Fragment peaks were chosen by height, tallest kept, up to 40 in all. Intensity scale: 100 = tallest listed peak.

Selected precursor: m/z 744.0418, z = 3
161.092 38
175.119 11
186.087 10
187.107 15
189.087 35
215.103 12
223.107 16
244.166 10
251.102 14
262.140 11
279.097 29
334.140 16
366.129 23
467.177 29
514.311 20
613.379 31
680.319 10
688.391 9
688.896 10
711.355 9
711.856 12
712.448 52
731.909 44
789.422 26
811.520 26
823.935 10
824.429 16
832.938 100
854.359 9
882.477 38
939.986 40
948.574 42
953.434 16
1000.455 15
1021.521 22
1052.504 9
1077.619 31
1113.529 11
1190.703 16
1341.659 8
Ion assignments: 832.938 y15^2; 712.448 y6; 731.909 y13^2; 948.574 y8; 939.986 y17^2; 161.092 a2; 882.477 y16^2; 189.087 b2; 613.379 y5; 1077.619 y9; 467.177 b4; 279.097 int. YD; 789.422 y14^2; 811.520 y7; 366.129 int. SYD; 1021.521 y18^2; 514.311 y4; 223.107 int. SY-CO; 334.140 b3-H2O; 824.429 y15-NH3^2; 1190.703 y10; 187.107 int. VS; 251.102 int. SY; 215.103 int. DV; 823.935 y15-H2O^2; 688.896 y12^2 13C; 244.166 y2; 186.087 int. GQ; 688.391 y12^2
Sequence: TSYDVSDSGQLEHVVVNRPK, probability 0.99
Calculated mass: 2229.1026 Da; Mass error: +0.4 ppm; Bond coverage: 15 of 19; Source protein: ATP-dependent 6-phosphofructokinase (pfkpa, A0AB32TIC1); Position in protein: 811-830; Organism: Danio rerio; Measured neutral mass: 2229.104 Da

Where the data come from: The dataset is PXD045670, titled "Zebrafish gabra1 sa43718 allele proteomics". The biological material was derived from Danio rerio. Recorded for this sample: material: whole brain homogenate. Proteins were subjected to digestion with trypsin. Tandem mass spectra were obtained on Q Exactive.